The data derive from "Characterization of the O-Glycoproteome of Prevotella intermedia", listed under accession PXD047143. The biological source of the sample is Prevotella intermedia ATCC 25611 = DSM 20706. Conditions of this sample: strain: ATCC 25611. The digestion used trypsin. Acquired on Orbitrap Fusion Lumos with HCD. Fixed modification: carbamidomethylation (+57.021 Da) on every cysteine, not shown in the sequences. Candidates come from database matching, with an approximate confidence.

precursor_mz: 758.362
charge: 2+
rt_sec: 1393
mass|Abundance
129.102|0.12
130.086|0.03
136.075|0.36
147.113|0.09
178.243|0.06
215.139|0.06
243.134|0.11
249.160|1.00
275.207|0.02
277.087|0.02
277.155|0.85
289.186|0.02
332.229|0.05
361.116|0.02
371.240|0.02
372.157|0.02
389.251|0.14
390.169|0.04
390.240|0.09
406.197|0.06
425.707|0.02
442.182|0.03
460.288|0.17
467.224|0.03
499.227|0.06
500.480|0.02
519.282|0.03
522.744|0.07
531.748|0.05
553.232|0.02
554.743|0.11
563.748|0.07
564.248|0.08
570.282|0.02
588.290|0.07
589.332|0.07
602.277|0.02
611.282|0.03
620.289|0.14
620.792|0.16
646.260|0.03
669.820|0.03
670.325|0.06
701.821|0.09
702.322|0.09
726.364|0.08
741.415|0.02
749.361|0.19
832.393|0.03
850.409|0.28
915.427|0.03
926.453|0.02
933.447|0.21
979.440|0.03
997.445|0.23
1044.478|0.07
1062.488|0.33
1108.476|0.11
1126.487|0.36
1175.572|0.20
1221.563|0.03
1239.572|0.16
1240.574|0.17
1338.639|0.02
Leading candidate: LYIEM[+15.9949]TCEAGGKK
P(correct): 99%
Chemical formula: C64H106N16O22S2 | Matched intensity: 93% | Neutral mass: 1514.709 Da | Order not fixed by the main ion series: none
Peak labels: a2 = 249.160; b2 = 277.155; imm Y = 136.075; y10 = 1126.487; y10-CH4SO = 1062.488; y8 = 850.409; y9 = 997.445; y9-CH4SO = 933.447; y11-CH4SO = 1175.572; y7 = 749.361; y5 = 460.288; y11 iso1 = 1240.574; y11 = 1239.572; y11++ iso1 = 620.792; y11++ = 620.289; y4 = 389.251; y1-H2O = 129.102; y10-H2O++ = 554.743; internal-IE = 243.134; y10-H2O = 1108.476; b3 = 390.240; y12++ iso1 = 702.322; y12++ = 701.821; y1 = 147.113; parent-CH4SO++ = 726.364; y10++ iso1 = 564.248; y11-CH4SO++ = 588.290; y6 = 589.332; y10++ = 563.748; internal-YIE = 406.197; internal-IE-CO = 215.139; y9++ = 499.227; y10-CH4SO++ = 531.748; y3 = 332.229; internal-IEM[+15.9949] = 390.169; y11-H2O = 1221.563; y1-NH3 = 130.086; y9-CH4SO++ = 467.224; y8-H2O = 832.393; y11-H2O++ = 611.282; y12-CH4SO++ = 669.820; y9-H2O = 979.440; b4 = 519.282; y2 = 275.207; y12-CH4SO = 1338.639; internal-IEM[+15.9949]-H2O = 372.157; y4-H2O = 371.240; y8++ = 425.707; internal-EM[+15.9949] = 277.087; internal-YIEM[+15.9949] = 553.232; internal-CEA = 361.116